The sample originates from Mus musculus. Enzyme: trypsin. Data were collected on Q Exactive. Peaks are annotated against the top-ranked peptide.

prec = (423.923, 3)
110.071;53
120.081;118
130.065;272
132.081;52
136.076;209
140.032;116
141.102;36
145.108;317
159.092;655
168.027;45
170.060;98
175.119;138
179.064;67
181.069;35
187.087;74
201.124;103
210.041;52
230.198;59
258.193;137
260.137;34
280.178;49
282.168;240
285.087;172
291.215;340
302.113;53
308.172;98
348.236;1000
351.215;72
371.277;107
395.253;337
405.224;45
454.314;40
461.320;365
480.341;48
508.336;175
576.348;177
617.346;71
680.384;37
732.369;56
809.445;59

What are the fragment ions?
291.215 = y1 +K(+144.10), 348.236 = y2 +G, 461.320 = y3 +L, 576.348 = y4 +D, 282.168 = b1 +(+144.10)-H, 395.253 = b2 +L, 508.336 = b3 +L, 809.445 = b5 +WD, 405.224 = b5++, 480.341 = a3, 302.113 = WD internal, 110.071 = imm H, 159.092 = imm W, 145.108 = intact tag

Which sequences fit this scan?
(+144.10)-HLLWDLGK(+144.10)
Probability correct: 0.99

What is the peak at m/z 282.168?
For m/z 282.168, the assignment is b1: the first residue (H), charge 1+.

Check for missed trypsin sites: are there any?
No, none.

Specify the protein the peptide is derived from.
Succinate dehydrogenase cytochrome b560 subunit, mitochondrial (Sdhc, Q9CZB0), residues 134 to 141.

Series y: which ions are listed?
y1, y2, y3 and y4.